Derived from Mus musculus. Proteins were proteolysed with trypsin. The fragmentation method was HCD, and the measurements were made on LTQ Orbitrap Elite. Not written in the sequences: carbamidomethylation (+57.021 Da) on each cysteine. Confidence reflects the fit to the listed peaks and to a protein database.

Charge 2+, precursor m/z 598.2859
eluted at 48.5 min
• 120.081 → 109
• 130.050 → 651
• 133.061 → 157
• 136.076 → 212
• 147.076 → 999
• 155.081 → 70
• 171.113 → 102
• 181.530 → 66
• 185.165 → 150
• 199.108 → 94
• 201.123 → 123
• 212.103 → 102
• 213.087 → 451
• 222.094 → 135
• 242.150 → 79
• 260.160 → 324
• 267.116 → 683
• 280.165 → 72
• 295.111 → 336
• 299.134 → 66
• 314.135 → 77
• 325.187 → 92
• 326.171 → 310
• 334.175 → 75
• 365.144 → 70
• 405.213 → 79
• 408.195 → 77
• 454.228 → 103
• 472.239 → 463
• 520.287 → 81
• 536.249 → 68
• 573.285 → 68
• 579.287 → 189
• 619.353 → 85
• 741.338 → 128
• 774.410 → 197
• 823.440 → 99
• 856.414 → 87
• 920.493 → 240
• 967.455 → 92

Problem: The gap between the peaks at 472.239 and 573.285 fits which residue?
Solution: The gap comes to 101.046. The residue that fits is threonine (T), residue mass 101.048.

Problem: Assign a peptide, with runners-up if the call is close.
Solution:
  MYLGASTPDLQ	almost certain, 99%

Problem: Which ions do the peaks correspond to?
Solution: 130.050 -> y(1)-NH3+, 136.076 -> imm. Y, 147.076 -> y(1)+, 171.113 -> internal LG, 199.108 -> internal TP, 213.087 -> internal PD, 242.150 -> y(2)-H2O+, 260.160 -> y(2)+, 267.116 -> a(2)+, 295.111 -> b(2)+, 314.135 -> internal TPD, 326.171 -> internal PDL, 334.175 -> internal YLG, 405.213 -> internal YLGA, 408.195 -> b(3)+, 454.228 -> y(4)-H2O+, 472.239 -> y(4)+, 536.249 -> b(5)+, 573.285 -> y(5)+

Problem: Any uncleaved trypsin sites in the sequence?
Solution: No missed sites.

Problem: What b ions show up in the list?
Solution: b2, b3 and b5.

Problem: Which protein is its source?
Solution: Sulfiredoxin-1 (Srxn1, Q9D975), residues 126 to 136.